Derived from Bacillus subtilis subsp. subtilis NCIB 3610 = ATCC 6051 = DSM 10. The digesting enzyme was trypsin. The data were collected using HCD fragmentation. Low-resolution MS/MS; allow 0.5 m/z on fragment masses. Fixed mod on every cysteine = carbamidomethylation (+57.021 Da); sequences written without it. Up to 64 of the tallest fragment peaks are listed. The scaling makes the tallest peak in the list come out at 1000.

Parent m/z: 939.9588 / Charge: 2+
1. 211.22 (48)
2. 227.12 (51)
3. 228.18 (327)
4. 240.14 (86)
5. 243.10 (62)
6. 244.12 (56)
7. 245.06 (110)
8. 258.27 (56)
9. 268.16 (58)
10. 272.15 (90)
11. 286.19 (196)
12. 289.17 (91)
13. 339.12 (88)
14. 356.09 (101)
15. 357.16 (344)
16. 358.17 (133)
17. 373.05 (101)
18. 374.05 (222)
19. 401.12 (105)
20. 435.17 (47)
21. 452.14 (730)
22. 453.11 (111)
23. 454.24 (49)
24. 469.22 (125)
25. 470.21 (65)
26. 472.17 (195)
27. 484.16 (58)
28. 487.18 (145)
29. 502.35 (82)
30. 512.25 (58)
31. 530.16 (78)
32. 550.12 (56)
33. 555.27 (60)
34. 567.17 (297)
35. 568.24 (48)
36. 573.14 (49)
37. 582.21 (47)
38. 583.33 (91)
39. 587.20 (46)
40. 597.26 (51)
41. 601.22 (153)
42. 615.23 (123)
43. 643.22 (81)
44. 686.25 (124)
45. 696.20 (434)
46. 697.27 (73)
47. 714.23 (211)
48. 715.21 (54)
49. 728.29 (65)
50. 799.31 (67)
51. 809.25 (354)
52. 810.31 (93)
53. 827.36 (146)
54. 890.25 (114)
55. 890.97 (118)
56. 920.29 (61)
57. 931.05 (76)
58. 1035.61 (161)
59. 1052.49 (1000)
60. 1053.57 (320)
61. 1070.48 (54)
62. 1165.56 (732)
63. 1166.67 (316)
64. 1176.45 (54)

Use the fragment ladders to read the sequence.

The precursor has m/z 939.9588 and charge 2+, which gives a neutral mass of 1877.903 Da.

y ladder as read from the C-terminus, with water plus a proton (19.018) as the base:
y2 289.17: +270.15 = possibly N + R (order not shown)
y3 452.14: +162.97 = Y
y4 567.17: +115.03 = D
y5 696.20: +129.03 = E
y6 809.25: +113.05 = L/I
y8 1052.49: +243.24 = possibly D + K/Q, or E + N, or G + W, or R + S (order not shown)
y9 1165.56: +113.07 = L/I
End of the y ladder to MH+: 713.35 = a gap, left open

The b ions, taken from the N-terminus, build up from a proton (1.007):
b2 228.18: +227.17 = possibly A + R, or K/Q + V, or L/I + N (order not shown)
b3 357.16: +128.98 = E
b4 472.17: +115.01 = D
b5 601.22: +129.05 = E
b6 714.23: +113.01 = L/I
b7 827.36: +113.13 = L/I
b9 1070.48: +243.12 = possibly D + K/Q, or E + N, or G + W, or R + S (order not shown)

These singly charged ions give only part of the sequence: {227.17}EDELL{243.12}LEDY{270.15}. Each L may be isoleucine.

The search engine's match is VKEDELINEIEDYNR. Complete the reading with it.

VK weighs 227.163, for the gap of 227.17.
NE weighs 243.086, for the gap of 243.12.
NR weighs 270.144, for the gap of 270.15.
Its calculated mass is 1877.901 Da, and the precursor gives 1877.903.

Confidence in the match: near certain
What each peak is: 289.17 is y2 +NR, 452.14 is y3 +Y, 567.17 is y4 +D, 696.20 is y5 +E, 809.25 is y6 +I, 1052.49 is y8 +NE, 1165.56 is y9 +I, 228.18 is b2 +VK, 357.16 is b3 +E, 472.17 is b4 +D, 601.22 is b5 +E, 714.23 is b6 +L, 827.36 is b7 +I, 1070.48 is b9 +NE, 272.15 is y2-NH3, 435.17 is y3-NH3, 550.12 is y4-NH3, 920.29 is y7-H2O, 211.22 is b2-NH3, 339.12 is b3-H2O, 573.14 is a5, 686.25 is a6, 799.31 is a7, 931.05 is precursor-H2O^2+, 453.11 is y3 iso1, 568.24 is y4 iso1, 715.21 is b6 iso1, 1053.57 is y8 iso1, 1166.67 is y9 iso1